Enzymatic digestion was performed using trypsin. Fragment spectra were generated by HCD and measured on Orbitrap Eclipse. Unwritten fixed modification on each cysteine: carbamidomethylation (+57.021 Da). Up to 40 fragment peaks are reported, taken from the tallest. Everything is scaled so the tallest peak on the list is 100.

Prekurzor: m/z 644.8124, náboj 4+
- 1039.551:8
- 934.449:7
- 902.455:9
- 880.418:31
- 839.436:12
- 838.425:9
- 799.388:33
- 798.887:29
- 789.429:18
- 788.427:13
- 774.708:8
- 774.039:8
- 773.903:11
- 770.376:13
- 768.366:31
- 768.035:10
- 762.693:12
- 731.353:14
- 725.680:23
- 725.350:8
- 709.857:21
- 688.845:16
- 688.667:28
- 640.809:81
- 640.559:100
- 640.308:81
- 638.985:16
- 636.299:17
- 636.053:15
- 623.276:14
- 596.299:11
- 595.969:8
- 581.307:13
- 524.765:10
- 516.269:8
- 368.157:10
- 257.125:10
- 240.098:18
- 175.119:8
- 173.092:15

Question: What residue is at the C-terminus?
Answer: Arginine, i.e. R.

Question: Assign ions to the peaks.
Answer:
m/z 175.12: y1
m/z 524.77: y9²⁺
m/z 581.31: y10²⁺
m/z 709.86: y12²⁺
m/z 773.90: y13²⁺
m/z 516.27: y13³⁺
m/z 838.43: y14²⁺
m/z 902.46: y15²⁺
m/z 688.67: y17³⁺
m/z 731.35: y18³⁺
m/z 774.04: y19³⁺
m/z 257.13: b2
m/z 240.10: b2-NH3
m/z 368.16: b3-NH3
m/z 640.31: prec-H2O⁴⁺
m/z 640.56: prec-NH3⁴⁺
m/z 640.81: prec-NH3⁴⁺ iso1

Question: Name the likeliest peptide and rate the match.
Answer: QQQQMEQEKQELVASMEEARR (secure)

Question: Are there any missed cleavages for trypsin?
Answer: Total missed: 2 (after K9 and R20).

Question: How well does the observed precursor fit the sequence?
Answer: Calc. m/z 644.8102, error +3.3 ppm.

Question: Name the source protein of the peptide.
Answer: Plectin (LOC113834516, A0A8C2MMF7), residues 2682 to 2702; the same sequence is also encoded elsewhere (other genes: 1).